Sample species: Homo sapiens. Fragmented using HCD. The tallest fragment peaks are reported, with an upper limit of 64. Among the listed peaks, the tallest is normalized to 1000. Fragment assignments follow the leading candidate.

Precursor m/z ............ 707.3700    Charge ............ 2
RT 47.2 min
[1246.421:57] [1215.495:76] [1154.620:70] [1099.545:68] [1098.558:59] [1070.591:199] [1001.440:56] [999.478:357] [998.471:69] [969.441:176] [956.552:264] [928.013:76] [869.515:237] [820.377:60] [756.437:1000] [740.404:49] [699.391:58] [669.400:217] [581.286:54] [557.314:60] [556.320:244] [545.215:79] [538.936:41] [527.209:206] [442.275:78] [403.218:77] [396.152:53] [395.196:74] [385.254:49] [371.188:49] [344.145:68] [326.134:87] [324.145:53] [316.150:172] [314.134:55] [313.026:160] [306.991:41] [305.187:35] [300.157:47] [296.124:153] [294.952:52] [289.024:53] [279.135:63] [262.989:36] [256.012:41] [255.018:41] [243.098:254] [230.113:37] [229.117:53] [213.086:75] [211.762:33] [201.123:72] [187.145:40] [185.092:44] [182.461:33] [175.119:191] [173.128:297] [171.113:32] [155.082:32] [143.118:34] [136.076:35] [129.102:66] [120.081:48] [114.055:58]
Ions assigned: 175.119 = y1+ | 385.254 = y3+ | 442.275 = y4+ | 556.320 = y5+ | 669.400 = y6+ | 756.437 = y7+ | 869.515 = y8+ | 956.552 = y9+ | 1070.591 = y10+ | 114.055 = b1+ | 243.098 = b2+ | 344.145 = b3+ | 545.215 = b5+ | 1154.620 = y11-NH3+ | 326.134 = b3-H2O+ | 527.209 = b5-H2O+ | 316.150 = a3+ | 155.082 = GP internal | 173.128 = SI-CO internal | 201.123 = SI internal
What it could be:
  [Acetyl]-AETNSISLNGPLR [0.99]
Mods: acetylation on the N-terminus; Calculated mass: 1412.7260 Da; Precursor mass error: -0.4 ppm; Protein: Sperm-associated antigen 5 (SPAG5, Q96R06); Protein positions: 153-165; Precursor neutral mass: 1412.725 Da; Order taken from the database: P11-L12